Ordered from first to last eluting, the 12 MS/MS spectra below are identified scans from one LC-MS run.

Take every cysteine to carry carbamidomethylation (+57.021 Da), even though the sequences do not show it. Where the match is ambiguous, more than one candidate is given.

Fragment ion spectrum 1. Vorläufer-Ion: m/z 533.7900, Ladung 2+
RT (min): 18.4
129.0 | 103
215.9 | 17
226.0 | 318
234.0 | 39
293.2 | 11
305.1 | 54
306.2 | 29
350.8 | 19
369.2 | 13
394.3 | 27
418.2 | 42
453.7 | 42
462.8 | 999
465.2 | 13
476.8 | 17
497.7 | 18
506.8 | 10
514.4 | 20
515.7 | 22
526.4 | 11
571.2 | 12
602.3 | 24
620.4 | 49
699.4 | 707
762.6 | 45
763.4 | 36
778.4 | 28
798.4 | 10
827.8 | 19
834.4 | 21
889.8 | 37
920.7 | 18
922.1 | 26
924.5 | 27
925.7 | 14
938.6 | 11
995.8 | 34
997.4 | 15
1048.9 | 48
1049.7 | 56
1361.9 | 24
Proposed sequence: AAPKPAPEASK, probability 99%
Calculated monoisotopic mass: 1065.5819 Da
Precursor mass error: -15.4 ppm
Bond coverage: 6 of 10
Source protein: Acetyl-CoA decarbonylase/synthase complex, subunit delta (cdhD, A0A975BGJ1)
Taxon: Desulfonema magnum
Labelled peaks:
234.0 → y2
305.1 → y3
602.3 → y6
699.4 → y7
924.5 → y9
462.8 → y9++
995.8 → y10
465.2 → b5
762.6 → b8
129.0 → y1-H2O
514.4 → y5-NH3
453.7 → y9-H2O++
925.7 → y9 M+1

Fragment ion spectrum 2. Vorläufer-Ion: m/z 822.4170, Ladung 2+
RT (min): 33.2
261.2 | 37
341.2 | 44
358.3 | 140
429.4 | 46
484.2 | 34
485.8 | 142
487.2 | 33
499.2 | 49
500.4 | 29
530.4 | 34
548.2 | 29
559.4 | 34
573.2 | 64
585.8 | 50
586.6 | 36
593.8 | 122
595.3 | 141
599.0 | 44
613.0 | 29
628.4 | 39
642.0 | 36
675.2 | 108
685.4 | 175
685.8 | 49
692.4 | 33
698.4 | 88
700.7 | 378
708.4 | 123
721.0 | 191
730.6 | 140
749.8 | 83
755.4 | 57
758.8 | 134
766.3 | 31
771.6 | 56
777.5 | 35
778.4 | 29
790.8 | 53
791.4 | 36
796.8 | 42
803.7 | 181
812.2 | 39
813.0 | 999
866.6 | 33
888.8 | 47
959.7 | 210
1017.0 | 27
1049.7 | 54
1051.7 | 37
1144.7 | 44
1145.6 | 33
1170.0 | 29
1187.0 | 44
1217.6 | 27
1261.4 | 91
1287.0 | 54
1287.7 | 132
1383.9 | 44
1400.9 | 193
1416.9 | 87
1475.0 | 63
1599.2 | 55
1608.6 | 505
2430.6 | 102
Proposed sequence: LACLHLNHGGAAANPK, probability 99%
Calculated monoisotopic mass: 1642.8362 Da
Precursor mass error: -10.2 ppm
Bond coverage: 11 of 15
Source protein: NADH:flavin oxidoreductase family protein (dnm_035140, A0A975GN75)
Taxon: Desulfonema magnum
Labelled peaks:
358.3 → y3
429.4 → y4
628.4 → y7
685.4 → y8
1049.7 → y11
593.8 → y12++
730.6 → y14++
595.3 → b5
708.4 → b6
959.7 → b8
1144.7 → b11
1400.9 → b14
700.7 → b14++
749.8 → b15++
341.2 → y3-NH3
813.0 → parent-H2O++
1145.6 → b11 M+1

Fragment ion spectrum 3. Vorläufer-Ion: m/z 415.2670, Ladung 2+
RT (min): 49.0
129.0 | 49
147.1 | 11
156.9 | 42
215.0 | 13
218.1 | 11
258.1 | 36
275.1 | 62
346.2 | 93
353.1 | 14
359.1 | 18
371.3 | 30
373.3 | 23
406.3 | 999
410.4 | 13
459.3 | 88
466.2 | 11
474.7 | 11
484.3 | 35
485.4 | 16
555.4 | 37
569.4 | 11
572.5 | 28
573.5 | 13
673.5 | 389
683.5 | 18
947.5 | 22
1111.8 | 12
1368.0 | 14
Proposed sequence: GVTILAGAK, probability 99%
Calculated monoisotopic mass: 828.5069 Da
Precursor mass error: +15.1 ppm
Bond coverage: 6 of 8
Source protein: Sulfite reductase, dissimilatory-type, subunit alpha (dsrA, A0A975GRQ8)
Taxon: Desulfonema magnum
Labelled peaks:
147.1 → y1
275.1 → y3
346.2 → y4
459.3 → y5
572.5 → y6
673.5 → y7
371.3 → b4
484.3 → b5
683.5 → b8
406.3 → parent-H2O++
485.4 → b5 M+1
573.5 → y6 M+1

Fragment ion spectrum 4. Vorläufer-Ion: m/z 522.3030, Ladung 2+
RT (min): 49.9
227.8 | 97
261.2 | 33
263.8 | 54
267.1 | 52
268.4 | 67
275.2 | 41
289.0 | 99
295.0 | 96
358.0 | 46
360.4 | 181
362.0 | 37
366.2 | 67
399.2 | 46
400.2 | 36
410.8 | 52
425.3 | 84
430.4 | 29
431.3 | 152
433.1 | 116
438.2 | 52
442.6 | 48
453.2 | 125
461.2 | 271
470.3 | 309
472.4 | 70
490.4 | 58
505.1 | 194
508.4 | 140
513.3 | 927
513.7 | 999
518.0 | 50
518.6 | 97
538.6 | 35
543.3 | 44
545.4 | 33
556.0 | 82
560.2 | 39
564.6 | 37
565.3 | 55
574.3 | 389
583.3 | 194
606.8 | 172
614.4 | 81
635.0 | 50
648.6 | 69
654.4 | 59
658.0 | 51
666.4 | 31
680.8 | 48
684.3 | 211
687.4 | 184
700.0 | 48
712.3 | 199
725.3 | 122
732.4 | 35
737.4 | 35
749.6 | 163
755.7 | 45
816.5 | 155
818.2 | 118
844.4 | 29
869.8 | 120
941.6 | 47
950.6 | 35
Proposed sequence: INEIITANR, probability 99%
Calculated monoisotopic mass: 1042.5771 Da
Precursor mass error: +13.7 ppm
Bond coverage: 6 of 8
Source protein: NADH-quinone oxidoreductase (dnm_042020, A0A975BM98)
Taxon: Desulfonema magnum
Labelled peaks:
289.0 → y2
360.4 → y3
461.2 → y4
574.3 → y5
687.4 → y6
816.5 → y7
470.3 → b4
583.3 → b5
684.3 → b6
453.2 → b4-NH3
565.3 → b5-H2O
666.4 → b6-H2O
737.4 → b7-H2O
513.7 → parent-H2O++

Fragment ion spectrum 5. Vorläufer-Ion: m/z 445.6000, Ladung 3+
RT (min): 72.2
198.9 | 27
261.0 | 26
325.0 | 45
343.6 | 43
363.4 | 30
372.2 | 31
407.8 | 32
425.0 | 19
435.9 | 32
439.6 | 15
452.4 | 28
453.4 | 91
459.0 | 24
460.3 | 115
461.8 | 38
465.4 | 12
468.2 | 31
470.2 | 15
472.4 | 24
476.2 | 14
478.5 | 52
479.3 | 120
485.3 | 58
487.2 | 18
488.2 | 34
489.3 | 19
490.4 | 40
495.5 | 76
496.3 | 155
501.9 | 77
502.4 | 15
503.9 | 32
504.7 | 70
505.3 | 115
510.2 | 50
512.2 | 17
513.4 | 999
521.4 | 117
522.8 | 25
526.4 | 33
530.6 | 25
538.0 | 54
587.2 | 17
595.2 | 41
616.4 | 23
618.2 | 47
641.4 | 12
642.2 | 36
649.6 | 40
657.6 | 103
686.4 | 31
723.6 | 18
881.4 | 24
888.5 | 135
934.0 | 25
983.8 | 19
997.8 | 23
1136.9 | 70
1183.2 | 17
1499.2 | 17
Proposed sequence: VVKPYVGAGFGIK, probability 99%
Calculated monoisotopic mass: 1333.7758 Da
Precursor mass error: +1.8 ppm
Bond coverage: 6 of 12
Source protein: 4-hydroxybenzoyl-CoA reductase, alpha subunit (hcrA, A0A975BW57)
Taxon: Desulfonema magnum
Labelled peaks:
521.4 → y5
649.6 → y7
505.3 → y10++
1136.9 → y11
686.4 → b6
510.2 → b10++
595.2 → b12++
363.4 → b7-H2O++

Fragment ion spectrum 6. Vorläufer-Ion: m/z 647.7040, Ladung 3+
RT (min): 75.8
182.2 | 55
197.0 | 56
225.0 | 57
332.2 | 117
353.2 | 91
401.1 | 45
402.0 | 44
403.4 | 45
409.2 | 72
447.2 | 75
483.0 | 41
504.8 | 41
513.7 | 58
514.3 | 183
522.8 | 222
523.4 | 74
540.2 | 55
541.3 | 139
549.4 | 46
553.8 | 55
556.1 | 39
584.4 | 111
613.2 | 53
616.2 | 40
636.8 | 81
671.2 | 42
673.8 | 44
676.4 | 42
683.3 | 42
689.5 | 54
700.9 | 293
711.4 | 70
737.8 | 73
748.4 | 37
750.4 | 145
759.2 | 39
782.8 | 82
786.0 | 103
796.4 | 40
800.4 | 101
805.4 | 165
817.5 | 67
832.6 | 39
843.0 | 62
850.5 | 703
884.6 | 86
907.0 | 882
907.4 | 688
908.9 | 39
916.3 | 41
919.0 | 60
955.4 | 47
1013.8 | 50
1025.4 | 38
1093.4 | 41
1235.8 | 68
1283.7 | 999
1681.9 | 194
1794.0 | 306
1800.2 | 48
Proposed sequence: KIEAVGLADQVQEIDGKK, probability 99%
Calculated monoisotopic mass: 1940.0579 Da
Precursor mass error: +16.6 ppm
Bond coverage: 12 of 17
Source protein: Uncharacterized protein (dnm_066050, A0A975BS28)
Taxon: Desulfonema magnum
Labelled peaks:
332.2 → y3
447.2 → y4
689.5 → y6
817.5 → y7
409.2 → y7++
522.8 → y9++
700.9 → y13++
750.4 → y14++
786.0 → y15++
850.5 → y16++
907.0 → y17++
541.3 → b5
711.4 → b7
1025.4 → b10
748.4 → b14++
805.4 → b15++
800.4 → y7-NH3
1681.9 → y16-H2O
353.2 → b3-H2O
553.8 → b11-H2O++
796.4 → b15-H2O++
514.3 → y9-NH3++ or y9-H2O++

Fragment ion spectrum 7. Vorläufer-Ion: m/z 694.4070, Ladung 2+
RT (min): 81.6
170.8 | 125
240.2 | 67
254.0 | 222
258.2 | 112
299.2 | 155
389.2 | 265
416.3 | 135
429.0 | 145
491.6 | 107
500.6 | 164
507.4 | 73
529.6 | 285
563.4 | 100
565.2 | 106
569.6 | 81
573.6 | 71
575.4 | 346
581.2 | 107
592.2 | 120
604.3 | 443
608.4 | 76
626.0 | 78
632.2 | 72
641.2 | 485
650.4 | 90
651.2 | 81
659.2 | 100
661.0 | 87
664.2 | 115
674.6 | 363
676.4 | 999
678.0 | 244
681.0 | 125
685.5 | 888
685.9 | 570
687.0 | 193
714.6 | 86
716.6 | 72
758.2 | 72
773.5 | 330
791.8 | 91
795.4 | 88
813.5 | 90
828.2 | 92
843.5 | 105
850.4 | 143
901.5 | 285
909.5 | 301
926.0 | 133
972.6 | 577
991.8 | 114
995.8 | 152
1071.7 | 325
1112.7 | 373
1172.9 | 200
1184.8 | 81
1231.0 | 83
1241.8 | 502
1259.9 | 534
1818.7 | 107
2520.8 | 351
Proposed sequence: KSTVAQVVSVLEK, probability 99%
Calculated monoisotopic mass: 1386.8082 Da
Precursor mass error: -6.3 ppm
Bond coverage: 11 of 12
Source protein: ATP synthase subunit alpha (atpA, A0A975BXY0)
Taxon: Desulfonema magnum
Labelled peaks:
389.2 → y3
575.4 → y5
674.6 → y6
773.5 → y7
901.5 → y8
972.6 → y9
1071.7 → y10
1172.9 → y11
1259.9 → y12
416.3 → b4
714.6 → b7
813.5 → b8
500.6 → b10++
1112.7 → b11
1241.8 → b12
258.2 → y2-H2O
299.2 → b3-H2O
795.4 → b8-H2O
685.5 → parent-H2O++

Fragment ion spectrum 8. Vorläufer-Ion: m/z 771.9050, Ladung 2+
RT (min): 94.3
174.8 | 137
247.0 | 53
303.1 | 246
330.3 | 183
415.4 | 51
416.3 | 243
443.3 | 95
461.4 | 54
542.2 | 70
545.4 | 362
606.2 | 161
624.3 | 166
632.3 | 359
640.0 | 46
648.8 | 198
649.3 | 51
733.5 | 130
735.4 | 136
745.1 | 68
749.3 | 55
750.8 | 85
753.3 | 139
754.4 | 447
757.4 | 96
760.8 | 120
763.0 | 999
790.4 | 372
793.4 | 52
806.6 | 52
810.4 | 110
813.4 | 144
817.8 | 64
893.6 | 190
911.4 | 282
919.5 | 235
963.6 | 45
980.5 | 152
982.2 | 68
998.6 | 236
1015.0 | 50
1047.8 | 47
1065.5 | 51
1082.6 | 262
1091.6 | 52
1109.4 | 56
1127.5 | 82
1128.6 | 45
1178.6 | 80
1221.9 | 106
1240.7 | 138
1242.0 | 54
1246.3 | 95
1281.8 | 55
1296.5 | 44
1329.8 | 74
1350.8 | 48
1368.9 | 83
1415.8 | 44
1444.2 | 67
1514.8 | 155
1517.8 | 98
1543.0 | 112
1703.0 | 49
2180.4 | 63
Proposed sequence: VFTIYEGTSEIQR, probability 99%
Calculated monoisotopic mass: 1541.7726 Da
Precursor mass error: +14.8 ppm
Bond coverage: 10 of 12
Source protein: Cyclohex-1-ene-1-carbonyl-CoA dehydrogenase (bcd, A0A975BPD5)
Taxon: Desulfonema magnum
Labelled peaks:
303.1 → y2
416.3 → y3
545.4 → y4
632.3 → y5
733.5 → y6
790.4 → y7
919.5 → y8
1082.6 → y9
1296.5 → y11
648.8 → y11++
247.0 → b2
461.4 → b4
624.3 → b5
753.3 → b6
810.4 → b7
911.4 → b8
998.6 → b9
1127.5 → b10
1240.7 → b11
1368.9 → b12
1065.5 → y9-NH3
1178.6 → y10-NH3
640.0 → y11-H2O++
330.3 → b3-H2O
443.3 → b4-H2O
606.2 → b5-H2O
735.4 → b6-H2O
793.4 → b7-NH3
893.6 → b8-H2O
980.5 → b9-H2O
1109.4 → b10-H2O
1350.8 → b12-H2O
763.0 → parent-H2O++
1128.6 → b10 M+1

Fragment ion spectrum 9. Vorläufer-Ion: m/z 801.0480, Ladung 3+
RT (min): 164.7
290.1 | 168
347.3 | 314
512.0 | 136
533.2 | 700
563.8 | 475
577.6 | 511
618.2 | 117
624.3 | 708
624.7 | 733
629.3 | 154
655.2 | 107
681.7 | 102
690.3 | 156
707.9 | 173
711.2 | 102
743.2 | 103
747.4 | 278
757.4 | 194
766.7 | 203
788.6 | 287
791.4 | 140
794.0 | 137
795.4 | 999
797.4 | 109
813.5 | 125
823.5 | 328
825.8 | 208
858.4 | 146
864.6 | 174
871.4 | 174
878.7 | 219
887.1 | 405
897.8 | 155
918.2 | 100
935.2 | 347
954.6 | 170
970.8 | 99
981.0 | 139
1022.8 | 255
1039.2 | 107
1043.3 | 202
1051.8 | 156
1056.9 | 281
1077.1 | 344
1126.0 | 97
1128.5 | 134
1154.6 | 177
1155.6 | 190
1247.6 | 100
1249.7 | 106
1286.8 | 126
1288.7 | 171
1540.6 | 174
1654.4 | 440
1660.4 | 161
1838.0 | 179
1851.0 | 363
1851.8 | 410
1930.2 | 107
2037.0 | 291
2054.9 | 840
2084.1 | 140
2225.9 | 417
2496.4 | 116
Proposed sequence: AGNICIQNPWPGAFQTIWGDR, probability 90%
Calculated monoisotopic mass: 2400.1433 Da
Precursor mass error: -8.8 ppm
Bond coverage: 11 of 20
Source protein: Acetate--CoA ligase (acsA1, A0A975BJM0)
Taxon: Desulfonema magnum
Labelled peaks:
290.1 → y2
347.3 → y3
533.2 → y4
747.4 → y6
512.0 → y8++
1247.6 → y11
624.7 → y11++
887.1 → y15++
629.3 → b6
757.4 → b7
871.4 → b8
1154.6 → b10
577.6 → b10++
655.2 → b12++
690.3 → b13++
878.7 → b16++
935.2 → b17++
2054.9 → b18
1056.9 → b19++
858.4 → y7-NH3
1851.0 → b17-H2O
2037.0 → b18-H2O
1128.5 → y19-NH3++ or y19-H2O++
795.4 → parent-H2O+++
1851.8 → b17-H2O M+1

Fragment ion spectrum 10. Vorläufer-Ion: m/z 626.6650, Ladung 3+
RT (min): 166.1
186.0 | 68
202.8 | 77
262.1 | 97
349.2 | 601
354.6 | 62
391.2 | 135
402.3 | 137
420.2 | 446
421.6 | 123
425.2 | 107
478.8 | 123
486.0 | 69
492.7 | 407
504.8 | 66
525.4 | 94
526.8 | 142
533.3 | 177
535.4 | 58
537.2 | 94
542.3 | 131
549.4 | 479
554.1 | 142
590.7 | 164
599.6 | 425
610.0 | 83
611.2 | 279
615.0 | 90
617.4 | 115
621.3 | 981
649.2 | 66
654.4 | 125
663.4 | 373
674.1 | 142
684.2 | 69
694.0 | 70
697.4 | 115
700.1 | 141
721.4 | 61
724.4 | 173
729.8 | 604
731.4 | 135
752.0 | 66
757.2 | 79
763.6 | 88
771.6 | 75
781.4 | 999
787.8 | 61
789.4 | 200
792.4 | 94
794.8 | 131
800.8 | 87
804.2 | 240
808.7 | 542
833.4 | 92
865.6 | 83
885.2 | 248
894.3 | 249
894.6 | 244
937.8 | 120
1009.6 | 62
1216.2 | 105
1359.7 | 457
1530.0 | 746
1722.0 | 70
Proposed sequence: VGEAEDVANVITFLASDK, probability 99%
Calculated monoisotopic mass: 1876.9418 Da
Precursor mass error: +16.7 ppm
Bond coverage: 12 of 17
Source protein: Beta-ketoacyl-ACP reductase (dnm_055550, A0A975BQT5)
Taxon: Desulfonema magnum
Labelled peaks:
262.1 → y2
349.2 → y3
420.2 → y4
533.3 → y5
781.4 → y7
391.2 → y7++
894.3 → y8
554.1 → y10++
1722.0 → y16
486.0 → b5
700.1 → b7
885.2 → b9
492.7 → b10++
549.4 → b11++
599.6 → b12++
729.8 → b14++
1530.0 → b15
808.7 → b16++
402.3 → y4-H2O
787.8 → y15-H2O++
590.7 → b12-H2O++

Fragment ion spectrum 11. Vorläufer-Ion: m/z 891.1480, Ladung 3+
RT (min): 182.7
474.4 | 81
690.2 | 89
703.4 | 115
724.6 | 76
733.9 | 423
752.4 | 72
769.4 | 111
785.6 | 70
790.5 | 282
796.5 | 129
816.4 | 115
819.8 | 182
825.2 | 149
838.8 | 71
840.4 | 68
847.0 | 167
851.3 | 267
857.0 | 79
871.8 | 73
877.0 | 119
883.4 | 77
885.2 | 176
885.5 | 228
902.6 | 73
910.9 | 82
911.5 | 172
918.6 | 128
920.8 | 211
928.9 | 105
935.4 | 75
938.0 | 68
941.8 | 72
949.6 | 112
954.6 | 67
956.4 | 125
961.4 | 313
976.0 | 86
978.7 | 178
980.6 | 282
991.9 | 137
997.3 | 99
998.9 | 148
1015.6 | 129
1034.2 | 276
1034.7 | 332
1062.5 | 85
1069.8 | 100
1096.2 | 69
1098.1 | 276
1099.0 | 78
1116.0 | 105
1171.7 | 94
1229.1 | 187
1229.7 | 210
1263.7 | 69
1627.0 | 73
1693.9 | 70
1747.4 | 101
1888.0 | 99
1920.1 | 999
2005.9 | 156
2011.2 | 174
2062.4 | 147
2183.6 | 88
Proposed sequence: ITDFGAFVQILPGTDGLLHISELSK, probability 99%
Calculated monoisotopic mass: 2670.4269 Da
Precursor mass error: -1.8 ppm
Bond coverage: 11 of 24
Source protein: Polyribonucleotide nucleotidyltransferase (pnp, A0A975BX34)
Taxon: Desulfonema magnum
Labelled peaks:
733.9 → y14++
790.5 → y15++
847.0 → y16++
911.5 → y17++
1920.1 → y18
1034.2 → y19++
1069.8 → y20++
1098.1 → y21++
1171.7 → y22++
1229.1 → y23++
819.8 → y23+++
752.4 → b7
851.3 → b8
998.9 → b19++
796.5 → y7-NH3
961.4 → b9-H2O
885.5 → parent-H2O+++

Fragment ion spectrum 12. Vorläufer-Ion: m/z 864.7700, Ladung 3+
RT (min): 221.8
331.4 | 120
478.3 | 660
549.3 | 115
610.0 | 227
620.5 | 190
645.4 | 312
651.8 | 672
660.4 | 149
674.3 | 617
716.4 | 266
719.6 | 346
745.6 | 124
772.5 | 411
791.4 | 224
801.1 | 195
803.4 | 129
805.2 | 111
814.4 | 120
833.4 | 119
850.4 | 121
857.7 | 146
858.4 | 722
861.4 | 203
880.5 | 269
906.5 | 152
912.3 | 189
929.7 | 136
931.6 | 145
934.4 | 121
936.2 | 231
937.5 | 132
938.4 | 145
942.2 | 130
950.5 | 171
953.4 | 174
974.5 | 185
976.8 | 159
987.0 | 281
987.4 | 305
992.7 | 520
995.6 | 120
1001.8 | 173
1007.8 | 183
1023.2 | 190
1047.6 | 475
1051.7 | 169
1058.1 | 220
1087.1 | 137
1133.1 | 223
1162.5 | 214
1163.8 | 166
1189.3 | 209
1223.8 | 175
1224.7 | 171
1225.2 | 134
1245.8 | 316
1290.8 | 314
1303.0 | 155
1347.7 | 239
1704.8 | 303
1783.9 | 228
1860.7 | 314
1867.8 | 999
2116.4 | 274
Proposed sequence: TGFNPQSFAVIGAGPVGCIVAAFLAK, probability 99%
Calculated monoisotopic mass: 2591.3570 Da
Precursor mass error: -26.5 ppm
Bond coverage: 14 of 25
Source protein: 2-dehydropantoate 2-reductase (dnm_025910, A0A975BJS9)
Taxon: Desulfonema magnum
Labelled peaks:
331.4 → y3
478.3 → y4
549.3 → y5
620.5 → y6
719.6 → y7
992.7 → y9
1245.8 → y12
1303.0 → y13
651.8 → y13++
857.7 → y18++
1087.1 → y22++
645.4 → b6
950.5 → b9
1162.5 → b11
1290.8 → b13
1347.7 → b14
674.3 → b14++
801.1 → b17++
937.5 → b19++
987.4 → b20++
1058.1 → b22++
1223.8 → b25++
861.4 → b8-H2O
772.5 → y16++ or b16++
974.5 → y20++ or y9-H2O

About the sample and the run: The origin of the sample is Desulfonema magnum str. Montpellier. Cell pellets lysed in urea/thiourea buffer, reduced, alkylated, in-solution trypsin digest (1 µg); nanoLC trap-column with 25 cm C18 column, 240 min gradient; captive spray ESI, amaZon speed ETD ion trap, positive mode, top-20 MS/MS. Conditions of this sample: material: cells; medium: succinate; extract: whole-cell lysate, in-solution tryptic digest (shotgun). Proteins were subjected to digestion with trypsin. The instrument was Bruker Daltonics amaZon series. Fragment tolerance: 0.5 m/z.